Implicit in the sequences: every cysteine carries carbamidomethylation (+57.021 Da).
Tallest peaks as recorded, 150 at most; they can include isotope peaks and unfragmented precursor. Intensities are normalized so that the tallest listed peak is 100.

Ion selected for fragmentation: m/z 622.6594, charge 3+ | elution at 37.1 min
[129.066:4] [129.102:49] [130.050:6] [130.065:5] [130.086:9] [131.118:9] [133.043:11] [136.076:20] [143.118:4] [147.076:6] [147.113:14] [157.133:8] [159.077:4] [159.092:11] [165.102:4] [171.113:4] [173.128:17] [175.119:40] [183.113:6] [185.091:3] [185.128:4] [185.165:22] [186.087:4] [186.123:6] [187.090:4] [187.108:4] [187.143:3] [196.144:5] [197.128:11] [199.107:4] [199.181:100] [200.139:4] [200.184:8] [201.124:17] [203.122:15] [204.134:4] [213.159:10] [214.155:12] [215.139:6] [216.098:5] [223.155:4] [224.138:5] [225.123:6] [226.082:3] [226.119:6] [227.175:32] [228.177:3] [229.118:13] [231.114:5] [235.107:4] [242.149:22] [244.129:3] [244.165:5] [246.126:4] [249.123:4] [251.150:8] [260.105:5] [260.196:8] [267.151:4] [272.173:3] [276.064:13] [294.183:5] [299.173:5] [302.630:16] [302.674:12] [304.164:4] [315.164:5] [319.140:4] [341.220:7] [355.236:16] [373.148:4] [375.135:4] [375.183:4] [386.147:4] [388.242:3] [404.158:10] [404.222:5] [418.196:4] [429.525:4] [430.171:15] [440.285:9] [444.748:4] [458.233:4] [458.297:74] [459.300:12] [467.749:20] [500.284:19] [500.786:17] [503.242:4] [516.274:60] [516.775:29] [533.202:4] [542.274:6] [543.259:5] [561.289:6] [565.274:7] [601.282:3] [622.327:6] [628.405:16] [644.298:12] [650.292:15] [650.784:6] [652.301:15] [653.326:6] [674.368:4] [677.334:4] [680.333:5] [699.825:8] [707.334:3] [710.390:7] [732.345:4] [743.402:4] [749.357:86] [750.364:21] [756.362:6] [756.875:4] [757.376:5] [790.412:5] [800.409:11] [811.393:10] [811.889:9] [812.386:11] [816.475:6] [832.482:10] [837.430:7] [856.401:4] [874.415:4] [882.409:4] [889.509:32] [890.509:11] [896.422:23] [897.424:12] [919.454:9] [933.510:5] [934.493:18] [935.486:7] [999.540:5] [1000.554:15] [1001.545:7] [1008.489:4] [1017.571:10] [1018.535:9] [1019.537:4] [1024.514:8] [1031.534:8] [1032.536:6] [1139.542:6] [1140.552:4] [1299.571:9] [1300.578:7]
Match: LLQLVCDKFPSFQDR - very strong, 99%
Modified residues: only the fixed ones | Theoretical neutral mass: 1864.9506 Da | Error: +3.1 ppm | Share of listed intensity explained: 32% | Bond coverage: 12 of 14 | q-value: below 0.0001 | Protein match: Queuosine 5'-phosphate N-glycosylase/hydrolase (EmuJ_000099000, A0A087VY54) | Location: 178-192 | Neutral mass: 1864.956 Da | Residues the ladder does not order: Q13-D14
Marked peaks:
m/z 175.12: y1
m/z 418.20: y3
m/z 565.27: y4
m/z 652.30: y5
m/z 749.36: y6
m/z 375.18: y6^2
m/z 896.42: y7
m/z 1024.51: y8
m/z 1139.54: y9
m/z 1299.57: y10
m/z 650.29: y10^2
m/z 699.83: y11^2
m/z 756.36: y12^2
m/z 227.18: b2
m/z 355.24: b3
m/z 811.39: y13-18^2
m/z 710.39: b6-17
m/z 837.43: b14-18^2
m/z 199.18: a2
m/z 341.22: internal-QLV
m/z 375.14: internal-VCD
m/z 404.16: internal-CDK
m/z 133.04: imm(C(cam))
m/z 200.18: a2+i
m/z 228.18: b2+i
m/z 750.36: y6+i
m/z 811.89: y13-18^2+i
m/z 812.39: y13-18^2+2i
m/z 897.42: y7+i
m/z 1140.55: y9+i
m/z 1300.58: y10+i

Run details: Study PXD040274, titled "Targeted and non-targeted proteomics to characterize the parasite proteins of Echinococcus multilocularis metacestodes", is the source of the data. The origin of the sample is Echinococcus multilocularis. The sample: material: metacestode vesicle tissue; method: nanoLC C18, Q Exactive, data-dependent label-free. The proteins underwent trypsin digestion. Dissociation method: HCD.